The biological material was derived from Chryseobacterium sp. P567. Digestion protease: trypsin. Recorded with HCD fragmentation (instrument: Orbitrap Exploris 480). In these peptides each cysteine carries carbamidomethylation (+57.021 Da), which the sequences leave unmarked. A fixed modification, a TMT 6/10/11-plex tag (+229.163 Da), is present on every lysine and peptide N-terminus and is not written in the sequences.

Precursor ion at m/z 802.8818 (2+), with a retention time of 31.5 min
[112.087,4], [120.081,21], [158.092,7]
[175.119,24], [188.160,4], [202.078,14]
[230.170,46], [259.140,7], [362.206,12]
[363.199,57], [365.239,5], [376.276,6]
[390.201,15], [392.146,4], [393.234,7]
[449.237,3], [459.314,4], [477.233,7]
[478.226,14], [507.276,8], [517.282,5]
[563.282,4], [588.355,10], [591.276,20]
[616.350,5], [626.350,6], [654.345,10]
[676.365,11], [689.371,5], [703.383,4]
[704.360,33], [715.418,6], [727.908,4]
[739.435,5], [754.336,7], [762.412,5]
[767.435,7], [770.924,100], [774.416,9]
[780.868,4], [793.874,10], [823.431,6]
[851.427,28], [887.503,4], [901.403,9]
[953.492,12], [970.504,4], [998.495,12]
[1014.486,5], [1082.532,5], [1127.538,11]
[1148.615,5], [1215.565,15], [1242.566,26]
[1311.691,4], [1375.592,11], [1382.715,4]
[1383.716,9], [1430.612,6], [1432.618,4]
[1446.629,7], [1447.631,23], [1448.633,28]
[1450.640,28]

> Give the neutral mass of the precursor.
1603.749 Da; that is (m/z − 1.00728) times 2.

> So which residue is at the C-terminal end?
That is arginine (R).

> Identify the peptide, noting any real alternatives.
{"CSNLFFEDSTR": "99%"}

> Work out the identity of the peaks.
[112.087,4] Imm-R-NH3, [120.081,21] Imm-F, [158.092,7] y1-NH3+
[175.119,24] y1+, [188.160,4] ?, [202.078,14] ?
[230.170,46] cleaved tag, [259.140,7] y2-NH3+, [362.206,12] a1+
[363.199,57] y3+, [365.239,5] ?, [376.276,6] ?
[390.201,15] b1+, [392.146,4] int FED, [393.234,7] ?
[449.237,3] a2+, [459.314,4] ?, [477.233,7] b2+
[478.226,14] y4+, [507.276,8] ?, [517.282,5] ?
[563.282,4] a3+, [588.355,10] ?, [591.276,20] b3+
[616.350,5] ?, [626.350,6] ?, [654.345,10] ?
[676.365,11] a4+, [689.371,5] ?, [703.383,4] ?
[704.360,33] b4+, [715.418,6] ?, [727.908,4] ?
[739.435,5] ?, [754.336,7] y6+, [762.412,5] ?
[767.435,7] ?, [770.924,100] ?, [774.416,9] ?
[780.868,4] ?, [793.874,10] prec-H2O++, [823.431,6] a5+
[851.427,28] b5+, [887.503,4] ?, [901.403,9] y7+
[953.492,12] ?, [970.504,4] a6+, [998.495,12] b6+
[1014.486,5] y8+, [1082.532,5] ?, [1127.538,11] b7+
[1148.615,5] ?, [1215.565,15] y10+, [1242.566,26] b8+
[1311.691,4] ?, [1375.592,11] ?, [1382.715,4] ?
[1383.716,9] ?, [1430.612,6] ?, [1432.618,4] ?
[1446.629,7] ?, [1447.631,23] ?, [1448.633,28] ?
[1450.640,28] ?

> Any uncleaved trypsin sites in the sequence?
Missed cleavages: none.

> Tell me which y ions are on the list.
y1, y3, y4, y6, y7, y8 and y10.